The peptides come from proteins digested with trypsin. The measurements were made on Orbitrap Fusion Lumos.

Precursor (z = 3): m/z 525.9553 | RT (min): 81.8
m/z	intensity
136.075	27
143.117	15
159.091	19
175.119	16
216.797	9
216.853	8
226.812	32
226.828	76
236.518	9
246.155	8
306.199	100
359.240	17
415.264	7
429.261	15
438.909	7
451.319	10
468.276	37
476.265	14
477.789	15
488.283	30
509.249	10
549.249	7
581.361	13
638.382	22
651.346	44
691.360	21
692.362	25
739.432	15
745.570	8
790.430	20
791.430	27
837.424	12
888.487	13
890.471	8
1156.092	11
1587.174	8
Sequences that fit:
  (+304.21)-YLGTWYEIAR (confidence 99%)
Mods: a TMTpro tag on the N-terminus
Elemental formula: C69[13C]7H111N15[15N]2O19
Precursor mass error: +1.5 ppm
Matched intensity: 35%
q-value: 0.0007
Precursor neutral mass: 1574.844 Da
Ion assignments: 136.075: immonium Y, 159.091: immonium W, 175.119: y1+, 246.155: y2+, 359.240: y3+, 468.276: b1+, 488.283: y4+, 581.361: b2+, 638.382: b3+, 651.346: y5+, 739.432: b4+, 837.424: y6+